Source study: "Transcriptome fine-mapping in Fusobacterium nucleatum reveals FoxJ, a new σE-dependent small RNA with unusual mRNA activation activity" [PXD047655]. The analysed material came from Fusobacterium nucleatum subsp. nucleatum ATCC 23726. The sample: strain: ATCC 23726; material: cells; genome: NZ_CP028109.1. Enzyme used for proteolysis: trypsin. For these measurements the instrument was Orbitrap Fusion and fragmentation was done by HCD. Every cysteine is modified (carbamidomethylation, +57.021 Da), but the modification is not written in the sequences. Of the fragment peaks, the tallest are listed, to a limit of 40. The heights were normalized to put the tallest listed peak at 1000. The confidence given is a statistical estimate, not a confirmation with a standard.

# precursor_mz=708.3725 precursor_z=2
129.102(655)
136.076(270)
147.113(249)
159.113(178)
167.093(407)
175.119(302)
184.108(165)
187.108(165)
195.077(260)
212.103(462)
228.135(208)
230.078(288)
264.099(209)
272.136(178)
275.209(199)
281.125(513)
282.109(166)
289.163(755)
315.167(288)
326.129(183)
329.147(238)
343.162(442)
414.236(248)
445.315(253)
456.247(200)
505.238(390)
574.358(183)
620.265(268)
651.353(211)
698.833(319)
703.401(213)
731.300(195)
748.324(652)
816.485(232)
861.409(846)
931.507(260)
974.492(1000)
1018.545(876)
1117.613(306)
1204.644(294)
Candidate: NPSVSDIEEGLKK
Confidence: 0.99
Monoisotopic mass: 1414.7304 Da | Intensity explained: 40% | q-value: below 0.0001 | Neutral mass: 1414.730 Da
Identified fragments: 1018.55: y9, 129.10: y1-H2O, 281.13: b3-H2O, 212.10: b2, 1117.61: y10, 1204.64: y11, 195.08: b2-NH3, 931.51: y8, 445.32: y4, 147.11: y1, 816.49: y7, 703.40: y6, 651.35: y12++, 275.21: y2, 574.36: y5, 282.11: b3-NH3, 184.11: a2
Probable second peptide in the scan: VDGGILIQDTDNR/2 at m/z 708.36, with 175.12: y1, 289.16: y2, 329.15: b4, 505.24: y4, 620.27: y5, 748.32: y6, 861.41: y7, 974.49: y8